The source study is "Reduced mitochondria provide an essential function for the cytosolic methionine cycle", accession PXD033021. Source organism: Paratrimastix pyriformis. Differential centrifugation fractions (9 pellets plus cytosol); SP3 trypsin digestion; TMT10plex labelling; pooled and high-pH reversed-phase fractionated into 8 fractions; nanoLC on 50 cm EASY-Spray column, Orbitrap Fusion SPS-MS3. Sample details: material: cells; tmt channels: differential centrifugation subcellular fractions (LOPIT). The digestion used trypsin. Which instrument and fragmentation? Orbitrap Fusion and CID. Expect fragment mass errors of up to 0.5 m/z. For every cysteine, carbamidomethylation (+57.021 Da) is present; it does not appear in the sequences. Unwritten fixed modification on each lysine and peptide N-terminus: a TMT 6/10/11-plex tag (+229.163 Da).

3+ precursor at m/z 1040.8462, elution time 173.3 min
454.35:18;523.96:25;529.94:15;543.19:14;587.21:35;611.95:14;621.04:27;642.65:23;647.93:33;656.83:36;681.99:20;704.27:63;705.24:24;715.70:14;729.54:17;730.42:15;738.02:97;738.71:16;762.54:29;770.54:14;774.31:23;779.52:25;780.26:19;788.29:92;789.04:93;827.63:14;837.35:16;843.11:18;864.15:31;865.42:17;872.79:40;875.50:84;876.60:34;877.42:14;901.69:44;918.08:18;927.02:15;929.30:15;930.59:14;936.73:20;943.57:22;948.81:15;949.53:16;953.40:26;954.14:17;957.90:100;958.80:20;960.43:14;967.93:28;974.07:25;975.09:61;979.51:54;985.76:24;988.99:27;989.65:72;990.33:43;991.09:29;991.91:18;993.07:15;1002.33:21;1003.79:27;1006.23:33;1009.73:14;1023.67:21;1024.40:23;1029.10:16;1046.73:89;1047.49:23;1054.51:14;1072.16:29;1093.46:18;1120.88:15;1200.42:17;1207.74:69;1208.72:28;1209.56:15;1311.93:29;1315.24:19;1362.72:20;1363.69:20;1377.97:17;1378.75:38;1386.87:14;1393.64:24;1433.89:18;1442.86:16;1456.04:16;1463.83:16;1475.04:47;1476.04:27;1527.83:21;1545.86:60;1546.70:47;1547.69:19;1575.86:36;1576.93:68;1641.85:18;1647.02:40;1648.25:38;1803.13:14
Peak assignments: 957.90 (b17++); 1046.73 (b8+); 875.50 (b6+); 989.65 (b7+); 1207.74 (y11+); 704.27 (y7+); 1545.86 (y15+); 979.51 (y9+); 1546.70 (y15+ iso1); 1475.04 (b12+); 1647.02 (y16+); 872.79 (b15++); 1575.86 (b13+); 876.60 (b6+ iso1); 1006.23 (b18-H2O++); 762.54 (b5+); 1311.93 (b11+); 1208.72 (y11+ iso1); 1476.04 (b12+ iso1); 705.24 (y7+ iso1); 1315.24 (b23++); 1433.89 (b26-H2O++); 1200.42 (b21-H2O++); 837.35 (b14++); 1442.86 (b26++); 948.81 (b17-H2O++)
Possible sequences:
- SGIQFLNGPPAYTPAGIDIDCPDGPTAF (prob. 0.90)
Formula: C138[13C]4H211N32[15N]O44S
Monoisotopic mass: 3119.5113 Da
Mass error: +1.8 ppm
Bond coverage: 14 of 27
Precursor neutral mass: 3119.517 Da
Order not fixed by the main ion series: S1-F5, P9-A11, G16-I17, D18-I19, D20-C21, P22-D23, G24-T26, A27-F28